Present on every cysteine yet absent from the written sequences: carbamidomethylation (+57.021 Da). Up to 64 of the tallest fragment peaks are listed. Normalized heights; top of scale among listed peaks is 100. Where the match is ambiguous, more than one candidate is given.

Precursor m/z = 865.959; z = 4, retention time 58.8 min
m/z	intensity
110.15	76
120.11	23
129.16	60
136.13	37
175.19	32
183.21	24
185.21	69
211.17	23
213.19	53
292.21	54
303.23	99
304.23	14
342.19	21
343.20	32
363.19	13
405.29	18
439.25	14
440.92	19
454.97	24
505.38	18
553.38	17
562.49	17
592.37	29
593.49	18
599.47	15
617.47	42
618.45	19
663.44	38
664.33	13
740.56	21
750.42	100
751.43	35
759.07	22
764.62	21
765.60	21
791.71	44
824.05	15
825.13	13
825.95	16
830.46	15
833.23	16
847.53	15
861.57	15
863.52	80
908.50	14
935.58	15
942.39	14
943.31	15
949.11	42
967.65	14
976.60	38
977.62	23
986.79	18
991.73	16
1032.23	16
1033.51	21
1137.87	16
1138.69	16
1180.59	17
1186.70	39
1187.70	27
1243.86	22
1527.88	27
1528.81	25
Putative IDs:
1. VLYKLPGHAGSINEVAFHPDEPIILSASSDKR, 99%
Chemical formula: C156H246N42O47 | Explained intensity: 68% | Bonds covered: 19 of 31 | From protein: U5 small nuclear ribonucleoprotein 40 kDa protein (Snrnp40, Q6PE01) | Location: 320-351 | Species: Mus musculus | Measured neutral mass: 3459.807 Da | Stretches of unproven order: V1-L2, Y3-L5, P6-H8, A9-S11, I12-E14, P19-E21, S29-D30
Assignments:
750.42	y7
303.23	y2
863.52	y8
110.15	imm H
185.21	a2
213.19	b2
791.71	b22^3
949.11	y27^3
617.47	b5
1186.70	y11
663.44	y6
976.60	y9
136.13	imm Y
751.43	y7 isotope
175.19	y1
592.37	y5
1527.88	y14
1187.70	y11 isotope
1528.81	y14 isotope
454.97	b8^2
977.62	y9 isotope
120.11	imm F
740.56	b14^2
764.62	y14^2
618.45	b5 isotope
505.38	y4
562.49	b11^2
825.95	b16^2
833.23	y15^2
991.73	y18^2
599.47	b5-H2O
861.57	precursor-H2O^4
942.39	y17^2
967.65	b18^2
908.50	b8
664.33	y6 isotope

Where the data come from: The sample derives from Mus musculus. Proteins were digested with trypsin. Fragment masses are of low resolution, good to about 0.5 m/z.